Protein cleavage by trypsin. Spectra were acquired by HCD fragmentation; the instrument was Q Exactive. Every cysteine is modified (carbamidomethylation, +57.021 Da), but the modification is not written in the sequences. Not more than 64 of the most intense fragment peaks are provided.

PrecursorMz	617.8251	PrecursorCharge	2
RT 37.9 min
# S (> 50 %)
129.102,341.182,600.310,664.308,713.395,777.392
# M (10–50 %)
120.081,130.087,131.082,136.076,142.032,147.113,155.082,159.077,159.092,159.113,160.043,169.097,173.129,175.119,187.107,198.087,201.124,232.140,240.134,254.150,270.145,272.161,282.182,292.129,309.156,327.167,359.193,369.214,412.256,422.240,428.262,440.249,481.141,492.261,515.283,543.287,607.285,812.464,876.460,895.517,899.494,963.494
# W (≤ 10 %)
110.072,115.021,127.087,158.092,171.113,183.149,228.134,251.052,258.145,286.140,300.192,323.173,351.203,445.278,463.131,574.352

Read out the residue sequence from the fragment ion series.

Neutral precursor mass: 1233.636 Da, from m/z 617.8251 at charge 2+.

Reading from the C-terminal end, the y series starts at water plus a proton (19.018):
y1 175.119: +156.101 = R
y2 232.140: +57.021 = G
y4 492.261: +260.121 = maybe L/I + M(+15.99), or P + Y; order not shown
y5 607.285: +115.024 = D
y6 664.308: +57.023 = G
y7 777.392: +113.084 = L/I
y8 876.460: +99.068 = V
y9 963.494: +87.034 = S
From: last y ion; to: whole peptide (MH+); difference: 271.15 = unidentified residues

In the b series, reading runs from the N-terminus and begins at a proton (1.007):
b2 159.077: +158.070 = maybe A + S, or G + T; order not shown
b3 272.161: +113.084 = L/I
b4 359.193: +87.032 = S

That gives [gap 158.070]LSVLGD[gap 260.121]GR; these steps do not settle the rest. Each L may be isoleucine.

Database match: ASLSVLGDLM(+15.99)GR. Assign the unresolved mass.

158.070 Da is AS, whose residues add up to 158.069.
260.121 Da is LM(+15.99), whose residues add up to 260.119.
Whole peptide: calculated 1233.639 Da, measured 1233.636.

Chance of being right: 99%
Peak assignments: a2 at 131.082, y1-NH3 at 158.092, b2 at 159.077, y1 at 175.119, y2 at 232.140, b3-H2O at 254.150, b3 at 272.161, internal LSV-H2O at 282.182, internal LGD at 286.140, internal LSV at 300.192, b4-H2O at 341.182, b4 at 359.193, y4-CH4SO at 428.262, b5-H2O at 440.249, y4 at 492.261, y5-CH4SO at 543.287, y6-CH4SO at 600.310, y5 at 607.285, y6 at 664.308, y7-CH4SO at 713.395, y7 at 777.392, y8-CH4SO at 812.464, y8 at 876.460, y9-CH4SO at 899.494, y9 at 963.494